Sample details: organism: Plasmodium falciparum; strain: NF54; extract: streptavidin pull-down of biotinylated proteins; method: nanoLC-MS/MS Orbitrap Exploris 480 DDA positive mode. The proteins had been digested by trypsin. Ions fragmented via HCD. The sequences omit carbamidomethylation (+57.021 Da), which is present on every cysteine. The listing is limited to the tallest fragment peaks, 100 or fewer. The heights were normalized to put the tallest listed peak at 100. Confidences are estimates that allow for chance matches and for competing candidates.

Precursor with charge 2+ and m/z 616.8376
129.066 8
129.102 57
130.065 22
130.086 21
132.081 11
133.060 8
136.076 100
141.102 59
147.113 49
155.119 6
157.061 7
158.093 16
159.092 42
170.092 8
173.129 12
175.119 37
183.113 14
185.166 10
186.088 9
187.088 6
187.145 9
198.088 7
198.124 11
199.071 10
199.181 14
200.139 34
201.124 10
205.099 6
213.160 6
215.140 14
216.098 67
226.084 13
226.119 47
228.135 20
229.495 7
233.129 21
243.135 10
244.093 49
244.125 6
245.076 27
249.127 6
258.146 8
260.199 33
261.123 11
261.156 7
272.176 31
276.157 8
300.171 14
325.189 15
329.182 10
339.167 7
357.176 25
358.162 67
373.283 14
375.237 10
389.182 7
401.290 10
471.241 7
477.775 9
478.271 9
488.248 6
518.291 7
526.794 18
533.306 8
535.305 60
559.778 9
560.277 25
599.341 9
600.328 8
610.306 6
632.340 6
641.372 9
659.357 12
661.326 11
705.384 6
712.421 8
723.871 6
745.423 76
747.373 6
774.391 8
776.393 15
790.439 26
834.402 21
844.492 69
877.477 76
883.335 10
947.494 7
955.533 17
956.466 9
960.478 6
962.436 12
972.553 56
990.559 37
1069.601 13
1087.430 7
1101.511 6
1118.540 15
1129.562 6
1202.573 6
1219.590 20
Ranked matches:
#1 YPQVSQEIIR (0.99)
Precursor error: +3.7 ppm | Explained intensity: 28% | Backbone bonds with an ion: 6 of 9 | Precursor neutral mass: 1231.661 Da
Ions assigned:
  136.076 imm. Y
  158.093 y1-NH3+
  175.119 y1+
  233.129 a2+
  261.123 b2+
  325.189 internal-PQV
  389.182 b3+
  401.290 y3+
  477.775 y8-H2O++
  478.271 y8-NH3++
  488.248 b4+
  526.794 y9-NH3++
  535.305 y9++
  745.423 y6+
  844.492 y7+
  955.533 y8-NH3+
  972.553 y8+
  1069.601 y9+
Likely co-fragmented peptide: NEISGSLSGLTR/2 at m/z 617.33, with b2+ 244.093, b3+ 357.176, y5+ 533.306, y8+ 790.439, y9+ 877.477, y10+ 990.559